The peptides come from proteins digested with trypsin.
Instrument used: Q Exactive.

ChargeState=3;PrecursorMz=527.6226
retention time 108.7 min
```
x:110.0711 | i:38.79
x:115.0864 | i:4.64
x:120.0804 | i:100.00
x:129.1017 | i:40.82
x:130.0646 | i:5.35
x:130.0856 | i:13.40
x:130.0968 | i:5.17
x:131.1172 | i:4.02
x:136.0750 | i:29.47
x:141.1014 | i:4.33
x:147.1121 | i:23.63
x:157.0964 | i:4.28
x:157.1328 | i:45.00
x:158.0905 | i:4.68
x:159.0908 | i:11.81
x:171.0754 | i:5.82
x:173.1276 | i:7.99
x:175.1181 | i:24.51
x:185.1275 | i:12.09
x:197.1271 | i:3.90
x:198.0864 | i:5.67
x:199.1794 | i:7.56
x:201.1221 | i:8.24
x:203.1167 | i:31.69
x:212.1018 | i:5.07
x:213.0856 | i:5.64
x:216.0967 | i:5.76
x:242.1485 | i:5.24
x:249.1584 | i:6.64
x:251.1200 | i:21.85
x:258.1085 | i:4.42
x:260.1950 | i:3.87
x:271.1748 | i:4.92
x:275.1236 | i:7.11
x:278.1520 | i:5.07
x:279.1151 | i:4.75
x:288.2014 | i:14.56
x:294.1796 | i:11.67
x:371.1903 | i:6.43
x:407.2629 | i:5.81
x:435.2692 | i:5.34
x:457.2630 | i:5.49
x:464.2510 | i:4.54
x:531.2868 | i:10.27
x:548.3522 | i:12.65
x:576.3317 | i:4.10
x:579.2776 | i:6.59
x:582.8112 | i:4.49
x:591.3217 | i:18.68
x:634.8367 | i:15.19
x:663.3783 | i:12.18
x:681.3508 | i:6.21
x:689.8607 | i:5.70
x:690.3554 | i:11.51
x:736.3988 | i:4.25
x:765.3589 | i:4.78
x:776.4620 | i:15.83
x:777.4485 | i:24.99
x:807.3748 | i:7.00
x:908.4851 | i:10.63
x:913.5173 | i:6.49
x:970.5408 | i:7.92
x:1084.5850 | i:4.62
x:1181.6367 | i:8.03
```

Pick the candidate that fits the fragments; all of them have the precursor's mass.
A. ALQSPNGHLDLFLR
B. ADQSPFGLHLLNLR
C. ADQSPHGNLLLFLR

A, namely ALQSPNGHLDLFLR.

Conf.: almost certain
Matched peaks: Imm-H (110.07); Imm-F (120.08); a2 (157.13); y1-17 (158.09); y1 (175.12); b2 (185.13); internal QS-18 (198.09); internal PN (212.10); internal QS (216.10); internal LQ (242.15); y2-17 (271.17); y2 (288.20); y3 (435.27); y7^2 (457.26); y4 (548.35); y10-17^2 (582.81); y10^2 (591.32); y11^2 (634.84); y5 (663.38); y12-18^2 (689.86); y12-17^2 (690.36); y6 (776.46); y7 (913.52); y8 (970.54); y9 (1084.59); y10 (1181.64)